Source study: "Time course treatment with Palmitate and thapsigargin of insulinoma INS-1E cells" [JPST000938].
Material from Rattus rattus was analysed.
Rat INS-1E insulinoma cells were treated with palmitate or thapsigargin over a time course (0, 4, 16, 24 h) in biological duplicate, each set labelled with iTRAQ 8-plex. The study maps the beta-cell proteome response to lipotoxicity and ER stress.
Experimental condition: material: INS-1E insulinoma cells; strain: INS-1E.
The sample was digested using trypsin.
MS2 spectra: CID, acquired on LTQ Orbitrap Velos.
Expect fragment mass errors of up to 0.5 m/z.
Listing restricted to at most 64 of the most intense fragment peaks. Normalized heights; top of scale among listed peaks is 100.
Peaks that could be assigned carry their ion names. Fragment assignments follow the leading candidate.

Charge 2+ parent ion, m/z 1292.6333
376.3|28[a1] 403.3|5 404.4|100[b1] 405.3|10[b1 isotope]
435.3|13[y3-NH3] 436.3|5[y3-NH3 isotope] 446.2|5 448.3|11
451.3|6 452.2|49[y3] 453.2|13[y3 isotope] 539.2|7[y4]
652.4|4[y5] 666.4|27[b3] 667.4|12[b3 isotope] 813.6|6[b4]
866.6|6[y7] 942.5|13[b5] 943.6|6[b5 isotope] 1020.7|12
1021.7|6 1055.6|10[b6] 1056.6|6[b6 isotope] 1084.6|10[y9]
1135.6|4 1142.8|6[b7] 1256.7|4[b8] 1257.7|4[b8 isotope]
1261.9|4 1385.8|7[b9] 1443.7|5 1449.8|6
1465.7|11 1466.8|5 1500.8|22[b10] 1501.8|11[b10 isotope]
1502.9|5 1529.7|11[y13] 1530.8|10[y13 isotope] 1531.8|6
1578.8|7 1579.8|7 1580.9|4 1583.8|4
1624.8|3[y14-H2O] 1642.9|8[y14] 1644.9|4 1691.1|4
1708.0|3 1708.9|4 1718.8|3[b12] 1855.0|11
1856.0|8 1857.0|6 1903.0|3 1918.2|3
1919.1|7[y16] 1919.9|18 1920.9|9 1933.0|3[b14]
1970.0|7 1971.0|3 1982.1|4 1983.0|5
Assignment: [iTRAQ8plex]-VFDFELSNEDM[Oxidation]ATLLSYNR 99%
Chemical formula: C107[13C]7H174N27[15N]O38S; Precursor error: +2.0 ppm; Bond coverage: 13 of 18; Precursor neutral mass: 2583.252 Da; Order not shown by the fragments: F2-D3, M11-A12, T13-L14, Y17-R19